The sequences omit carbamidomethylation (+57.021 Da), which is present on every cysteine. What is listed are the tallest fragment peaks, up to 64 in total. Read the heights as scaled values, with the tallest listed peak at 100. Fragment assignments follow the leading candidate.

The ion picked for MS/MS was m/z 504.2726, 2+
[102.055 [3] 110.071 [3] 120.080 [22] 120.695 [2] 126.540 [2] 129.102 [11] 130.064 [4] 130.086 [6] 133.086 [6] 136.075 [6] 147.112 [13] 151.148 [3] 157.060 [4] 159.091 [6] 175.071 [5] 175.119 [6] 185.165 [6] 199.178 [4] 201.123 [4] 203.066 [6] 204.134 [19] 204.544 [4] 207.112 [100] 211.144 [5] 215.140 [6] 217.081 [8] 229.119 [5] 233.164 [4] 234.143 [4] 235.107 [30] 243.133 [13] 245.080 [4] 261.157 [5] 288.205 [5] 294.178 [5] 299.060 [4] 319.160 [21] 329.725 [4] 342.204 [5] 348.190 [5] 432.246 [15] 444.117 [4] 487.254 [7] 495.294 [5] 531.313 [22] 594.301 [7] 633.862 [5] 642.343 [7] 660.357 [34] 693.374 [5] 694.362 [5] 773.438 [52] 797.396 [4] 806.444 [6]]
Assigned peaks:
| m/z | ion |
|---|---|
| 147.112 | y1 |
| 204.134 | y2 |
| 319.160 | y3 |
| 432.246 | y4 |
| 531.313 | y5 |
| 660.357 | y6 |
| 773.438 | y7 |
| 235.107 | b2 |
| 348.190 | b3 |
| 129.102 | y1-H2O |
| 130.086 | y1-NH3 |
| 642.343 | y6-H2O |
| 207.112 | a2 |
| 201.123 | internal EV-CO |
| 215.140 | internal LE-CO |
| 229.119 | internal EV |
| 233.164 | internal FL-CO |
| 243.133 | internal LE |
| 261.157 | internal FL |
| 342.204 | internal LEV |
| 102.055 | immonium E |
| 120.080 | immonium F |
Peptide: SFLEVLDGK (confidence 0.99)
PTMs: none | Calculated monoisotopic mass: 1006.5335 Da | Error: -2.8 ppm | Share of listed intensity explained: 72% | Bonds covered: 7 of 8 | Source protein: Homer protein homolog 2 (HOMER2, Q9NSB8) | Location: 328-336 | Species: Homo sapiens | Precursor neutral mass: 1006.531 Da | Order taken from the database: S1-F2

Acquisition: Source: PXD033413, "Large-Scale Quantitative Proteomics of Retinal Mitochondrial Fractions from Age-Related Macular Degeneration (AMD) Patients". Sample organism: Homo sapiens. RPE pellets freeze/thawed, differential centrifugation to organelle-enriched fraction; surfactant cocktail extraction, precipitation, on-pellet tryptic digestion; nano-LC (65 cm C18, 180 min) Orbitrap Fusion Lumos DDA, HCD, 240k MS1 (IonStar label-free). Experimental condition: material: retinal pigment epithelium, organelle-enriched fraction; clinical group: no AMD (Minnesota Grading System stage 1). Protein digestion was performed with trypsin. MS instrument: Orbitrap Fusion Lumos.